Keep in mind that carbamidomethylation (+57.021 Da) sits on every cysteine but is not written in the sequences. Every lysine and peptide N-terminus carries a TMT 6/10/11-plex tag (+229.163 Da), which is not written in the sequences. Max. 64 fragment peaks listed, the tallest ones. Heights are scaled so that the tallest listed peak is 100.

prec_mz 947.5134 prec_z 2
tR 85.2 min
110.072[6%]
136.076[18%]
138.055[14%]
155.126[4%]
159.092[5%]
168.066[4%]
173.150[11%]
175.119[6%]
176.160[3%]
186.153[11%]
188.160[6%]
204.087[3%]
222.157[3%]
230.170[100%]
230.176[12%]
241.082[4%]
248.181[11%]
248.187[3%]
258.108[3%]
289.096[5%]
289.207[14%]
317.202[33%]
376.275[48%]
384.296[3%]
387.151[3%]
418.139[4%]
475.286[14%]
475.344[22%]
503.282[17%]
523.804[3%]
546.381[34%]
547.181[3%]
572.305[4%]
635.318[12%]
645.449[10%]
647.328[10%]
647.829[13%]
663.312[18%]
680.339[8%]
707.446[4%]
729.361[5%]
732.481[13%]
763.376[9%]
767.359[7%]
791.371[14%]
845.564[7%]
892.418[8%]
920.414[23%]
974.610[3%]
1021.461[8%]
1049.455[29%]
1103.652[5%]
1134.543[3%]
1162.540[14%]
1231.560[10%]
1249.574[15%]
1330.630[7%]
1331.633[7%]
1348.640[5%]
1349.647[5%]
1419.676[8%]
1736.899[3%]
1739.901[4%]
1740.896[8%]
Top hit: SWCQEELSVAVK
Match probability: 99%
Also possible: none close
Modifications: only the fixed ones | Formula: C78[13C]8H138N18[15N]2O25S | Intensity explained: 73% | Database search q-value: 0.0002 | Protein match: Stalled ribosome sensor GCN1 (GCN1, Q92616)
What each peak is:
W immonium	159.092
tag ion	230.170
int QE	258.108
int CQ	289.096
a1	289.207
b1	317.202
y1	376.275
int QEE	387.151
int CQE	418.139
a2	475.286
y2	475.344
b2	503.282
y3	546.381
int CQEE	547.181
a3	635.318
y4	645.449
b3	663.312
y5	732.481
a4	763.376
b4	791.371
y6	845.564
a5	892.418
b5	920.414
y7	974.610
a6	1021.461
b6	1049.455
y8	1103.652
a7	1134.543
b7	1162.540
b8-H2O	1231.560
b8	1249.574
b9-H2O	1330.630
b9-H2O M+1	1331.633
b9	1348.640
b9 M+1	1349.647
b10	1419.676

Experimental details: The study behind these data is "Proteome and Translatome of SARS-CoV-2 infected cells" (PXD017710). The biological material was derived from Homo sapiens. The sample: run type: fraction series; material: cells; fraction: 5. Digestion protease: trypsin. The fragmentation method was HCD, and the measurements were made on Q Exactive HF.